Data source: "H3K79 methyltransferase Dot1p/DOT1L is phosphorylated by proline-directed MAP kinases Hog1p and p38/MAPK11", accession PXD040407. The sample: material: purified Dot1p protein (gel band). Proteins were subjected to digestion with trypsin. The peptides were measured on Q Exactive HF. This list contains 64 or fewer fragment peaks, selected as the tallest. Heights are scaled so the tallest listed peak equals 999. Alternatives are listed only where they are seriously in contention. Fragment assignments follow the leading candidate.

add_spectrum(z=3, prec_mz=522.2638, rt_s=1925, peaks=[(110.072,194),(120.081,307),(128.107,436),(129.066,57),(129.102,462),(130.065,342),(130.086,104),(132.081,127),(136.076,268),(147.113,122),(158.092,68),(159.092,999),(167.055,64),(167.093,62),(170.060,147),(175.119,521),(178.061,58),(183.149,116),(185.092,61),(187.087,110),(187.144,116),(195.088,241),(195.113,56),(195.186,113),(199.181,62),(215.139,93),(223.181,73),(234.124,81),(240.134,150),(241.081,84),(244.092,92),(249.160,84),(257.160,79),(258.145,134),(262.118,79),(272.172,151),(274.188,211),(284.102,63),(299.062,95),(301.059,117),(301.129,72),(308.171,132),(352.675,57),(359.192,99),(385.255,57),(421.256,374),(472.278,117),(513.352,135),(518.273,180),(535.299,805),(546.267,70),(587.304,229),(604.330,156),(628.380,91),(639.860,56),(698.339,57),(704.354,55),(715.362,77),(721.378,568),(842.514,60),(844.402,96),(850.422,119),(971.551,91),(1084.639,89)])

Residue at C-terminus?
It is arginine (R).

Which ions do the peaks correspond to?
175.119,y(1) +R
274.188,y(2) +V
421.256,y(3) +F
535.299,y(4) +N
721.378,y(5) +W
850.422,y(6) +E
258.145,b(2) +KE
359.192,b(3) +T
472.278,b(4) +L
587.304,b(5) +D
715.362,b(6) +Q
844.402,b(7) +E
158.092,y(1)-NH3
257.160,y(2)-NH3
518.273,y(4)-NH3
704.354,y(5)-NH3
352.675,y(5)-NH3++
240.134,b(2)-H2O
698.339,b(6)-NH3
187.144,int TL-CO
215.139,int TL
234.124,int NF-CO
244.092,int DQ
262.118,int NF
301.129,int WN
120.081,F immonium
159.092,W immonium

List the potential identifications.
KETLDQEWNFVR
ID confidence: 99%

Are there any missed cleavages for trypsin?
The missed-cleavage count is 1, with no cut after K1.